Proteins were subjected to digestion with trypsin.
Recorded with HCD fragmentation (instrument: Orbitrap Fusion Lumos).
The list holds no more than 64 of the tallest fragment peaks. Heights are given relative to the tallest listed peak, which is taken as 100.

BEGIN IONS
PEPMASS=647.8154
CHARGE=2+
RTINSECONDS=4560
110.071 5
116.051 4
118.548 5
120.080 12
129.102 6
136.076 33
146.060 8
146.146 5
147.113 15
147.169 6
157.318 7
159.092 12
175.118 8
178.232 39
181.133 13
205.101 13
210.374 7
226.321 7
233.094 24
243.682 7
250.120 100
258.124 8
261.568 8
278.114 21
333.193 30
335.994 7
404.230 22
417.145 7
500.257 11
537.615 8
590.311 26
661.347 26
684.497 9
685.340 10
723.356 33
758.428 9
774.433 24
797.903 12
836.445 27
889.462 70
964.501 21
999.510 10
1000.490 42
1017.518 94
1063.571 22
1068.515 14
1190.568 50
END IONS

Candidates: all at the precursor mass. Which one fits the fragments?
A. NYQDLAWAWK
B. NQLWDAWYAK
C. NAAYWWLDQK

(A)
Matched b and y ion counts: 9 for A, 1 for B and 1 for C.

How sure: high
Labelled peaks: a2 at 250.120, y8 at 1017.518, y7 at 889.462, y8-NH3 at 1000.490, Imm-Y at 136.076, y2 at 333.193, y5 at 661.347, y4 at 590.311, y6 at 774.433, y3 at 404.230, b2 at 278.114, y1 at 147.113, Imm-W at 159.092, y8-H2O++ at 500.257, y8-H2O at 999.510, int. AW at 258.124, y1-H2O at 129.102